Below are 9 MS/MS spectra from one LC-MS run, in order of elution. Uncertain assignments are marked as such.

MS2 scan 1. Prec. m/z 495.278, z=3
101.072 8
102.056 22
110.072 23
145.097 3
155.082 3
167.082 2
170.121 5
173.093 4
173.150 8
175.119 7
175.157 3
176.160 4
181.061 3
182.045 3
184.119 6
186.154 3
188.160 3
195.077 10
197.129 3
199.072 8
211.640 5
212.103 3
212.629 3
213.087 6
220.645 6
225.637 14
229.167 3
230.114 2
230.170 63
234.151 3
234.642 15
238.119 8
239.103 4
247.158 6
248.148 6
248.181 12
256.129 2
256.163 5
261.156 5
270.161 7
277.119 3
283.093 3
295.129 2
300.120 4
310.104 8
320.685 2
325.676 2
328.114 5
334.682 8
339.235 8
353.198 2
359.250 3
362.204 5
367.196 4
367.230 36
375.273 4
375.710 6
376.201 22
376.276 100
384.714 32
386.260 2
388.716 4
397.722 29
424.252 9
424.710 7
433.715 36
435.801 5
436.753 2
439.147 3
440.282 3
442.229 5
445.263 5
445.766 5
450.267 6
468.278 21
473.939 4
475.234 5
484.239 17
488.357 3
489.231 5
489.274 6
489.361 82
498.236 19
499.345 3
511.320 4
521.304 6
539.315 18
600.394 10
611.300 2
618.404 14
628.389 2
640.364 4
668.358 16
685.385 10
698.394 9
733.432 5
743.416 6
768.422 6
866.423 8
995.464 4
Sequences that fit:
* (tmt)-M(ox)NIFDELK(tmt) (confidence 25%)
Peak labels: 102.06 = imm. E, 230.17 = whole tag, 359.25 = y1-NH3, 376.28 = y1, 489.27 = precursor-H2O+++, 489.36 = y2, 600.39 = y3-H2O, 618.40 = y3, 733.43 = y4, 866.42 = b5, 995.46 = b6

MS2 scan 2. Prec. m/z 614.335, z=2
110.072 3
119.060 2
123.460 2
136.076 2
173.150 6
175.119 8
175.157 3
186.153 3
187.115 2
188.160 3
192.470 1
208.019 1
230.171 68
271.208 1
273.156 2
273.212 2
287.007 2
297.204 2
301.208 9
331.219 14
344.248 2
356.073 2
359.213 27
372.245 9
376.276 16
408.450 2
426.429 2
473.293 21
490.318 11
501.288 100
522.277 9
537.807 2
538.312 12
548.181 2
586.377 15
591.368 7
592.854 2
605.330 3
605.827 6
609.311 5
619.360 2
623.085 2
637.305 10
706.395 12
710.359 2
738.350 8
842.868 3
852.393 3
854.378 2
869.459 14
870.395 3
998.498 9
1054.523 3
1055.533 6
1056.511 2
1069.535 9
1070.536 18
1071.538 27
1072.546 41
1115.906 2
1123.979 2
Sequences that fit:
* (tmt)-EYSGGEK(tmt) (confidence 30%)
Peak labels: 136.08 = imm. Y, 230.17 = whole tag, 331.22 = a1, 359.21 = b1, 376.28 = y1, 522.28 = b2, 605.33 = precursor-H2O++, 605.83 = precursor-NH3++, 609.31 = b3, 619.36 = y4, 706.40 = y5, 852.39 = b6, 869.46 = y6

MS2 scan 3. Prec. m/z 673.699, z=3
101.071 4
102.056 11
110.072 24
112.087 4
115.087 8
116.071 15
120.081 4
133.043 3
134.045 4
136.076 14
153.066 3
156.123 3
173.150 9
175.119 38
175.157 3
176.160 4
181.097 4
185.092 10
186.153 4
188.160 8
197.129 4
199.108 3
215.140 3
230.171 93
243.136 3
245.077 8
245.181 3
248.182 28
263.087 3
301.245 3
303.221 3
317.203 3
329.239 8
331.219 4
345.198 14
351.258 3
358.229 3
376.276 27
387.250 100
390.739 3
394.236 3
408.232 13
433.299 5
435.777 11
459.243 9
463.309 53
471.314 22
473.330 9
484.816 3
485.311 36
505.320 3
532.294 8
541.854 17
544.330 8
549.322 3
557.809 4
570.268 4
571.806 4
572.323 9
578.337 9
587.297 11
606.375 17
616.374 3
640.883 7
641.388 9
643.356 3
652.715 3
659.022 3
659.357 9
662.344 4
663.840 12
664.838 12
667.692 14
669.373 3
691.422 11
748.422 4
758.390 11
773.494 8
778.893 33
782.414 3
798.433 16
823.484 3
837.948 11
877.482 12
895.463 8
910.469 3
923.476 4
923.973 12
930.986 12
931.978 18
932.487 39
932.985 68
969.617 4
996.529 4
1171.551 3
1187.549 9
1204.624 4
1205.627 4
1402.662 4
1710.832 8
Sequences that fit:
* (tmt)-DNISRPTEGELDSK(tmt) (confidence 99%)
Explained intensity: 34%
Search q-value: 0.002
Peak labels: 102.06 = imm. E, 112.09 = imm. R-NH3, 230.17 = whole tag, 317.20 = a1, 345.20 = b1, 376.28 = y1, 408.23 = b5++, 459.24 = b2, 463.31 = y2, 544.33 = a3, 571.81 = b8++, 572.32 = b3, 578.34 = y3, 659.36 = b4, 664.84 = b10++, 667.69 = precursor-H2O+++, 691.42 = y4, 778.89 = b12++, 798.43 = b5-NH3, 837.95 = y13++, 877.48 = y6, 996.53 = b7-NH3, 1204.62 = y9, 1205.63 = y9 isotope

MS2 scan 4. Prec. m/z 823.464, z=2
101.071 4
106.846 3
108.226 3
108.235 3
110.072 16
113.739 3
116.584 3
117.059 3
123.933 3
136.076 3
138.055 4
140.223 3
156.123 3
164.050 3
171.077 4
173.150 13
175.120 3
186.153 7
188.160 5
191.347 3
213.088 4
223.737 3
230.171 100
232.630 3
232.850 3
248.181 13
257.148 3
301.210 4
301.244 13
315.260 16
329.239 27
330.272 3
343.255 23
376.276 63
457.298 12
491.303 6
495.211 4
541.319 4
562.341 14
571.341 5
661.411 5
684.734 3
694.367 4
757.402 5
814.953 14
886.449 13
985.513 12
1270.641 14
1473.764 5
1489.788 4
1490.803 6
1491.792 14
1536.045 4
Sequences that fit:
* (tmt)-LNNGEEVVADK(tmt) (confidence 99%)
Explained intensity: 58%
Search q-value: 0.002
Peak labels: 230.17 = whole tag, 315.26 = a1, 343.26 = b1, 376.28 = y1, 457.30 = b2, 491.30 = y2, 562.34 = y3, 571.34 = b3, 661.41 = y4, 757.40 = b5, 814.95 = precursor-NH3++, 886.45 = b6, 985.51 = b7, 1270.64 = b10

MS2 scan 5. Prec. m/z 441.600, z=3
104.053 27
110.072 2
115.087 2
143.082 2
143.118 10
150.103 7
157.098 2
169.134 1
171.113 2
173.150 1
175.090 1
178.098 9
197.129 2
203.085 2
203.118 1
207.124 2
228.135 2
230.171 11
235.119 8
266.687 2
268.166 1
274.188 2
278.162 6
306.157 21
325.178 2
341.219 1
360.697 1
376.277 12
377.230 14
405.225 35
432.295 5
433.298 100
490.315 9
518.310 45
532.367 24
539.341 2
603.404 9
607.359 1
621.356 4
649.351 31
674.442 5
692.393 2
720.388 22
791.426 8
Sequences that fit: not identified

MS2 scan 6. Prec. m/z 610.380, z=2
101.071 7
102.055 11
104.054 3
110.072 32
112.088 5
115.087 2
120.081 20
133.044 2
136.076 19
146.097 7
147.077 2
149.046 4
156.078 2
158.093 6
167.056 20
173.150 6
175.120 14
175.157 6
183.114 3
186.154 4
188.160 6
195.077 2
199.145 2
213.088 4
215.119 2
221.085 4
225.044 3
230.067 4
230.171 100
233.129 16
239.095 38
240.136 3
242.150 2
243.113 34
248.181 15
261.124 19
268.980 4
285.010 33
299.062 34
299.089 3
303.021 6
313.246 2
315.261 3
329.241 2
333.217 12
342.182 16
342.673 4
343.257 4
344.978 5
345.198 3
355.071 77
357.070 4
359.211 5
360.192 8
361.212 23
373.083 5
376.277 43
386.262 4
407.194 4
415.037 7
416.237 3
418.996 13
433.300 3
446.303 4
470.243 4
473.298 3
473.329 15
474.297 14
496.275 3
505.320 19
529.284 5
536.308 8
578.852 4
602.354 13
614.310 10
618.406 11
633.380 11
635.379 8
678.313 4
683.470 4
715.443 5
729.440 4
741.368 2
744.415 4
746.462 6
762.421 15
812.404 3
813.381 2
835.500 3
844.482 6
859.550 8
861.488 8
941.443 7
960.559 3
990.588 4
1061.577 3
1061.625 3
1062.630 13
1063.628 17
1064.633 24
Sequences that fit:
* (tmt)-MLAGLEK(tmt) (confidence 55%)
Peak labels: 102.06 = imm. E, 104.05 = imm. M, 230.17 = whole tag, 333.22 = a1, 361.21 = b1, 376.28 = y1, 446.30 = a2, 474.30 = b2, 505.32 = y2, 602.35 = b4, 618.41 = y3, 715.44 = b5, 729.44 = y5-NH3, 746.46 = y5, 844.48 = b6, 859.55 = y6

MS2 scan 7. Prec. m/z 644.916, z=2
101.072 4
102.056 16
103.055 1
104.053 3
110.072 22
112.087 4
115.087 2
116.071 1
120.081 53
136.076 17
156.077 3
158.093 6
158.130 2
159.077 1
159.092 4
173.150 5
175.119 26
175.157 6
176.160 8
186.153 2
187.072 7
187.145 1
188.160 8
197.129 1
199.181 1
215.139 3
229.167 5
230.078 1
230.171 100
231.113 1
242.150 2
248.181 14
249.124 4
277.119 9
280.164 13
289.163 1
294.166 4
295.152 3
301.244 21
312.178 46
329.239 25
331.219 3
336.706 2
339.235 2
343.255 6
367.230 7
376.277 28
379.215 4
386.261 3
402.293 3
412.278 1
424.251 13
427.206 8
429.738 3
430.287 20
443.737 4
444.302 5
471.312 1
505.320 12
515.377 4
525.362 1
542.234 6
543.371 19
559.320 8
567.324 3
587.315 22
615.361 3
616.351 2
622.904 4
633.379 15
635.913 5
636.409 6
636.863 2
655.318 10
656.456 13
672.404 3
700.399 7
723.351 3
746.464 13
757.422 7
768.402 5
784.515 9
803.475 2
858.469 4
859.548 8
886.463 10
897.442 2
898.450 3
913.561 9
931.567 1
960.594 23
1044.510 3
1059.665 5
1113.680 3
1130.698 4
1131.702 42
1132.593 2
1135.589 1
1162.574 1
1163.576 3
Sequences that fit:
* (tmt)-LTVIQEK(tmt) (confidence 80%)
Peak labels: 101.07 = imm. Q, 102.06 = imm. E, 230.17 = whole tag, 343.26 = b1, 376.28 = y1, 444.30 = b2, 505.32 = y2, 515.38 = a3, 525.36 = b3-H2O, 543.37 = b3, 616.35 = y3-NH3, 633.38 = y3, 635.91 = precursor-H2O++, 636.41 = precursor-NH3++, 656.46 = b4, 746.46 = y4, 784.52 = b5, 913.56 = b6

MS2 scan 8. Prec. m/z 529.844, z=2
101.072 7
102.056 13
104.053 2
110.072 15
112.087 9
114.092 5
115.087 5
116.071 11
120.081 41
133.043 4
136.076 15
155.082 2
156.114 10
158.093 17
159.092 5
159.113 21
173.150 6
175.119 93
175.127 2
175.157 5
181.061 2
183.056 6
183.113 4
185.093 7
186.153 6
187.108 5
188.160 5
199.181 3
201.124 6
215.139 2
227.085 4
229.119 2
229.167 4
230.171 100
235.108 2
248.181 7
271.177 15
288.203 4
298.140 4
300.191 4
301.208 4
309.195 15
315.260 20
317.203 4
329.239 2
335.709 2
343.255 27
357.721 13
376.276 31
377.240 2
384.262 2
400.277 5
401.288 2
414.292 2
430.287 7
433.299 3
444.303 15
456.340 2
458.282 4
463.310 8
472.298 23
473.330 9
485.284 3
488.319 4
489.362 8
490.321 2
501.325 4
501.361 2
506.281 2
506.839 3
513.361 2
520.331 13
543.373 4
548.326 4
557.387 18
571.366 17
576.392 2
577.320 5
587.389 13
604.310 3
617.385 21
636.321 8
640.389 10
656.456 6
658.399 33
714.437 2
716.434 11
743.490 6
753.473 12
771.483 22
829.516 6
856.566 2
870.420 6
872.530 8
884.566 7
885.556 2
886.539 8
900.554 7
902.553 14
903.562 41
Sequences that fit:
* (tmt)-IEVSLIR (confidence 85%)
Explained intensity: 47%
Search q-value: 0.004
Peak labels: 102.06 = imm. E, 112.09 = imm. R-NH3, 158.09 = y1-NH3, 175.12 = y1, 230.17 = whole tag, 271.18 = y2-NH3, 288.20 = y2, 300.19 = VSL internal, 315.26 = a1, 343.26 = b1, 384.26 = y3-NH3, 401.29 = y3, 444.30 = a2, 472.30 = b2, 488.32 = y4, 543.37 = a3, 571.37 = b3, 587.39 = y5, 640.39 = b4-H2O, 658.40 = b4, 716.43 = y6, 743.49 = a5, 753.47 = b5-H2O, 771.48 = b5, 856.57 = a6, 884.57 = b6

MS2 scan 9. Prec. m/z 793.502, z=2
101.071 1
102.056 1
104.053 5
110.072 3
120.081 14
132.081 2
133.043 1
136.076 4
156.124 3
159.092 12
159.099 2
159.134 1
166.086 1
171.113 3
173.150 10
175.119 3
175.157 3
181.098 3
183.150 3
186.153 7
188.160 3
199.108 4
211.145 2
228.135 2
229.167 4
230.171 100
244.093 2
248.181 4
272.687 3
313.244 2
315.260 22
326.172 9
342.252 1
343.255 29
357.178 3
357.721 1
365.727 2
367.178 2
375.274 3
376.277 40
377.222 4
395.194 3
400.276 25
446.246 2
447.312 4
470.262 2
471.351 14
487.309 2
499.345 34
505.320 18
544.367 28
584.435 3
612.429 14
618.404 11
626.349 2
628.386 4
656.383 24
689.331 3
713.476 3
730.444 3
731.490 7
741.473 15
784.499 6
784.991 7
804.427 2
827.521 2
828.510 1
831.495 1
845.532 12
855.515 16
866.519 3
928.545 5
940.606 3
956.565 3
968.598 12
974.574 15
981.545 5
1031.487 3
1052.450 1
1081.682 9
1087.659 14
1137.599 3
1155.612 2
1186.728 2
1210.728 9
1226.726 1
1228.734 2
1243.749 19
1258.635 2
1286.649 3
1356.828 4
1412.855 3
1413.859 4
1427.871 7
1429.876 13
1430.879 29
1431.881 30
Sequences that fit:
* (tmt)-IGVIENLLEK(tmt) (confidence 99%)
Explained intensity: 60%
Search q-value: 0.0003
Peak labels: 102.06 = imm. E, 228.14 = NL internal, 230.17 = whole tag, 244.09 = EN internal, 315.26 = a1, 343.26 = b1, 357.18 = IEN internal, 376.28 = y1, 400.28 = b2, 470.26 = IENL internal, 471.35 = a3, 487.31 = y2-H2O, 499.35 = b3, 505.32 = y2, 584.44 = a4, 612.43 = b4, 618.40 = y3, 713.48 = y4-H2O, 731.49 = y4, 741.47 = b5, 784.50 = precursor-H2O++, 784.99 = precursor-NH3++, 827.52 = y5-H2O, 828.51 = y5-NH3, 845.53 = y5, 855.52 = b6, 940.61 = a7, 956.57 = y6-H2O, 968.60 = b7, 974.57 = y6, 1081.68 = b8, 1087.66 = y7, 1186.73 = y8, 1210.73 = b9, 1226.73 = y9-NH3, 1243.75 = y9

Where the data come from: Digestion of the proteins employed trypsin. Mass spectrometer Q Exactive, fragmentation HCD.